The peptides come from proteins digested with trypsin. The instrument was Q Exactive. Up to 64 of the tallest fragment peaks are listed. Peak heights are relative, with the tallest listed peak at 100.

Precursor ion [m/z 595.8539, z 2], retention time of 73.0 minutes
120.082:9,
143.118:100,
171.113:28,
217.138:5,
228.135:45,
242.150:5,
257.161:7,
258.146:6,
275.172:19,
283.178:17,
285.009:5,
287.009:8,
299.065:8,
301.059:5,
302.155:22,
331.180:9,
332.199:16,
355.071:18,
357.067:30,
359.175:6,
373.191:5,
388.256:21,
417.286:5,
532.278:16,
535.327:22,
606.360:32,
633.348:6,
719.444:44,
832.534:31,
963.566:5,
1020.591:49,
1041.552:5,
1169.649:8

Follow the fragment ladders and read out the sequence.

The precursor appears at m/z 595.8539 with charge 2+; its neutral mass is 1189.693 Da.

The y series goes from the C-terminus, and its starting value is water plus a proton (19.018):
y2 275.172: +256.154 = maybe K + Q; order not shown
y3 388.256: +113.084 = L/I
y4 535.327: +147.071 = F
y5 606.360: +71.033 = A
y6 719.444: +113.084 = L/I
y7 832.534: +113.090 = L/I
y8 963.566: +131.032 = M
y9 1020.591: +57.025 = G
Mass difference, last y ion to MH+: 170.11 = maybe A + V, or G + L/I; order not shown

b ladder, read from the N-terminal end, beginning with a proton (1.007):
b2 171.113: +170.106 = maybe A + V, or G + L/I; order not shown
b3 228.135: +57.022 = G
b4 359.175: +131.040 = M

From these steps alone: {170.106}GMLLAFL{256.154}. Leu and Ile weigh the same, so both are written L.

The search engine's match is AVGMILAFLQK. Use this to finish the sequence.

The gap of 170.106 is AV, calculated 170.106.
The gap of 256.154 is QK, calculated 256.154.
Total: 1189.689 Da calculated, 1189.693 Da from the precursor.

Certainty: firm
Fragment assignments:
ion	m/z
y2	275.172
y3	388.256
y4	535.327
y5	606.360
y6	719.444
y7	832.534
y8	963.566
y9	1020.591
b2	171.113
b3	228.135
b4	359.175
y2-H2O	257.161
y2-NH3	258.146
a2	143.118
a4	331.180
int LQ	242.150
int GMI	302.155
int LAF	332.199
immonium F	120.082